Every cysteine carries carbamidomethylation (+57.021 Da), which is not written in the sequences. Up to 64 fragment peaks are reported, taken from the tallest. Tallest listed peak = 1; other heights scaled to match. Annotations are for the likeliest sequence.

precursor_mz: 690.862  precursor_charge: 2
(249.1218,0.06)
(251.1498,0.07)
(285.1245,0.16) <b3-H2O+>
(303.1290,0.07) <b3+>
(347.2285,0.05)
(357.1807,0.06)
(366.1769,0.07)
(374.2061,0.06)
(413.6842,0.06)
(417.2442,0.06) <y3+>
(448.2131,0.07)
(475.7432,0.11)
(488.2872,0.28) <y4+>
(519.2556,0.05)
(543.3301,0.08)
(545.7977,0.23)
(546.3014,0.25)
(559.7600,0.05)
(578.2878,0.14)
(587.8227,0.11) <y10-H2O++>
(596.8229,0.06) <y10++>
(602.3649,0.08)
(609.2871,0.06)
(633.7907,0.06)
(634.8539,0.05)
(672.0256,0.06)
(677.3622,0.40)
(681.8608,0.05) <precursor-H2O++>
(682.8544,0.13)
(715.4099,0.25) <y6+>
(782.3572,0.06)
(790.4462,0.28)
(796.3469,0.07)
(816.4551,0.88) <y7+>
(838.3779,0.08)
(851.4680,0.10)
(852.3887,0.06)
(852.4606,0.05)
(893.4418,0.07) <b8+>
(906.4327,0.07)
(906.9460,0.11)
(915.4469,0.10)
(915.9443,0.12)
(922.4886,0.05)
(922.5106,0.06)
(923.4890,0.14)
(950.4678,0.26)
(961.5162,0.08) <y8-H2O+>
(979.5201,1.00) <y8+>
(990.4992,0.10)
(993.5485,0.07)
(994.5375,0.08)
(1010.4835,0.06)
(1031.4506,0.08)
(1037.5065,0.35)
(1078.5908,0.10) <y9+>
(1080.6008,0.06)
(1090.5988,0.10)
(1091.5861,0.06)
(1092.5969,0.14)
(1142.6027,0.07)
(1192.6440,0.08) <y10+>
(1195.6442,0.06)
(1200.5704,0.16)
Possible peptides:
* STNVYTNLALER [high, 99%]
Formula: C59H97N17O21 | Calculated mass: 1379.7045 Da | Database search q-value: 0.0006

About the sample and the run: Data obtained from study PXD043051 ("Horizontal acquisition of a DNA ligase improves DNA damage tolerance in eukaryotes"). Source species: Adineta vaga. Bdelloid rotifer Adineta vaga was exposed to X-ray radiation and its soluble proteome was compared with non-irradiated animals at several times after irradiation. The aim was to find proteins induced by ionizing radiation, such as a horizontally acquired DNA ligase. Experimental condition: material: whole animal soluble protein extract. Peptides were generated by digestion with trypsin. Instrument used: timsTOF Pro.